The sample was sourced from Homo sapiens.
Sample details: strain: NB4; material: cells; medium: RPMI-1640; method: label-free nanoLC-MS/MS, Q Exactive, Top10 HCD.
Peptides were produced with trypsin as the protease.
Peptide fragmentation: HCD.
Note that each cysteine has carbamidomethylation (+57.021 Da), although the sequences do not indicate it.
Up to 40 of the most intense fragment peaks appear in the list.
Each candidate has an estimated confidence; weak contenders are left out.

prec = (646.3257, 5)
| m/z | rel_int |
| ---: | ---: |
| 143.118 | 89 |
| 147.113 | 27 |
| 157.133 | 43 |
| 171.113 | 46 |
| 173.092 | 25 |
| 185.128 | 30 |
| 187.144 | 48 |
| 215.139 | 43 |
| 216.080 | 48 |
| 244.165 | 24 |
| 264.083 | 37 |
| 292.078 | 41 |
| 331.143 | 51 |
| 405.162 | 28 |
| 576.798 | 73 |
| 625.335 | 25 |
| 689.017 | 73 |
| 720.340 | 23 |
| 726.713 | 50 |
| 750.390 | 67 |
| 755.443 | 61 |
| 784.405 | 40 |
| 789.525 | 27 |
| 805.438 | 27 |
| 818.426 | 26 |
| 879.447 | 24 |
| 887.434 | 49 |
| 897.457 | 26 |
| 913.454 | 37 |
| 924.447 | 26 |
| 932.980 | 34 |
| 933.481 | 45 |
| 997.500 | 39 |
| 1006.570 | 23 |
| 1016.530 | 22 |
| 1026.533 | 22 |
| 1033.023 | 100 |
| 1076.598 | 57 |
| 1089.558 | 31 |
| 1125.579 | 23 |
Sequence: AVCMLSNTTAIAEAWARLDHKFDLMYAK selected as M+1 - 0.90
Modified residues: only the fixed ones
Calculated monoisotopic mass: 3225.5773 Da
Explained intensity: 63%
Stretches of unproven order: A1-V2, M4-T9, W15-D19, H20-K21, F22-D23, L24-A27
Peak identities:
147.113 → y1
625.335 → y5
887.434 → y7
576.798 → y9^2+
897.457 → y14^2+
932.980 → y15^2+
997.500 → y16^2+
1033.023 → y17^2+
689.017 → y17^3+
1089.558 → y18^2+
726.713 → y18^3+
750.390 → y19^3+
171.113 → b2
331.143 → b3
143.118 → a2
157.133 → internal-AI-CO
173.092 → internal-TA
185.128 → internal-AI
264.083 → internal-CM-CO
292.078 → internal-CM
405.162 → internal-CML
933.481 → y15^2+ M+1